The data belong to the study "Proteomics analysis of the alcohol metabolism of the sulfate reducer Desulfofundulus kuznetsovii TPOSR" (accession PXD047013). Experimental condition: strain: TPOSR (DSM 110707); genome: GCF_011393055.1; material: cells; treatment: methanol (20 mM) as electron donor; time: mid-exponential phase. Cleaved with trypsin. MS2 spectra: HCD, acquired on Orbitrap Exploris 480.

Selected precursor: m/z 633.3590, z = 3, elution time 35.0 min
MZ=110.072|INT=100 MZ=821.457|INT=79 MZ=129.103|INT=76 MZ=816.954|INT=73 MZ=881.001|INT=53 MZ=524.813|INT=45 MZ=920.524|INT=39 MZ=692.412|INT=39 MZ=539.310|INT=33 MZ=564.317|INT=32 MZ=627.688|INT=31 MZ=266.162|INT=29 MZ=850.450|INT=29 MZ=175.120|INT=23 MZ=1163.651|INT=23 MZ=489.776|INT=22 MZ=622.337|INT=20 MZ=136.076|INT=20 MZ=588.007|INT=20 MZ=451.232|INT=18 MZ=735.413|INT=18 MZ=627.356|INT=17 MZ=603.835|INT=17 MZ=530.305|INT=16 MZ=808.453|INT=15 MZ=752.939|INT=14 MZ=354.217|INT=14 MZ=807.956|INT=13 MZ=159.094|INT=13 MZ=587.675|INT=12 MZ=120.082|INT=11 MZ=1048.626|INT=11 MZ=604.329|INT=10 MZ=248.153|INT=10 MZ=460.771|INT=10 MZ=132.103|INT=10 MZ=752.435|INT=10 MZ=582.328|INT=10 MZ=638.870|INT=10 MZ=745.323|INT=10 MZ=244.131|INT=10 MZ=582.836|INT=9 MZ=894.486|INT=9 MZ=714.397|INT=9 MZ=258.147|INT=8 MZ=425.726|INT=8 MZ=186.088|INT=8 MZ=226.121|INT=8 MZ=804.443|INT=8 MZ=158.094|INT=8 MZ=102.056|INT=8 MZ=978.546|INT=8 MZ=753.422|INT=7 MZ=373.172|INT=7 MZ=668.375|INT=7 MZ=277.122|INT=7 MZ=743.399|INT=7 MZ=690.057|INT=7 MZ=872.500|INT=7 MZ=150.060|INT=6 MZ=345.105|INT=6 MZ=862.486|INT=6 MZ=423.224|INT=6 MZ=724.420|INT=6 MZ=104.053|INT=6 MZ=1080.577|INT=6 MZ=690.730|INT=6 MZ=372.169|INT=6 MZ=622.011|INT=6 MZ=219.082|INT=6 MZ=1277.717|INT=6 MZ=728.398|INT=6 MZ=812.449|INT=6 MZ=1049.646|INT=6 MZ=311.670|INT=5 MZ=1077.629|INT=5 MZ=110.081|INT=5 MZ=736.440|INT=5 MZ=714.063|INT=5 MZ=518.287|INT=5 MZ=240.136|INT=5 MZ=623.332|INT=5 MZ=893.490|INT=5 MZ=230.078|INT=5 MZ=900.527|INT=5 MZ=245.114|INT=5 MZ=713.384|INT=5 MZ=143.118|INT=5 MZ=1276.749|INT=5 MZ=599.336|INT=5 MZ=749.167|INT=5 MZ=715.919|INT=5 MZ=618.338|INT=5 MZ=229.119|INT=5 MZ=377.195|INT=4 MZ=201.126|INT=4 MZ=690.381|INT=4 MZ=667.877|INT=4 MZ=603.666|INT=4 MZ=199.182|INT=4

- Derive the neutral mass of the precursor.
  Subtract 1.00728 from the m/z and multiply the result by 3: 1897.055 Da.

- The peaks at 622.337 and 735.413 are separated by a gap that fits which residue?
  The observed gap, 113.076, agrees with the residue mass of leucine or isoleucine (L/I), 113.084.

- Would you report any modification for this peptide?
  No modification to report.

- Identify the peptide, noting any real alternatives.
  HKENLLDKVEKLFER, probability 0.99

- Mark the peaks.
  175.120 is y1, 451.232 is y3, 226.121 is y3^2, 564.317 is y4, 692.412 is y5, 821.457 is y6, 920.524 is y7, 460.771 is y7^2, 1048.626 is y8, 524.813 is y8^2, 1163.651 is y9, 582.328 is y9^2, 1276.749 is y10, 638.870 is y10^2, 752.435 is y12^2, 816.954 is y13^2, 881.001 is y14^2, 587.675 is y14^3, 266.162 is b2, 622.337 is b5, 311.670 is b5^2, 735.413 is b6, 850.450 is b7, 425.726 is b7^2, 978.546 is b8, 489.776 is b8^2, 1077.629 is b9, 539.310 is b9^2, 603.835 is b10^2, 667.877 is b11^2, 724.420 is b12^2, 862.486 is b14^2, 158.094 is y1-17, 807.956 is y13-18^2, 808.453 is y13-17^2, 872.500 is y14-17^2, 248.153 is b2-18, 377.195 is b3-18, 604.329 is b5-18, 530.305 is b9-18^2, 715.919 is b12-17^2, 627.356 is precursor-18^3, 627.688 is precursor-17^3, 201.126 is int LD-28, 229.119 is int LD, 240.136 is int KE-18, 244.131 is int DK, 258.147 is int KE, 277.122 is int FE, 102.056 is imm E, 110.072 is imm H, 120.082 is imm F, 588.007 is y14^3+i, 668.375 is b11^2+i, 752.939 is y12^2+i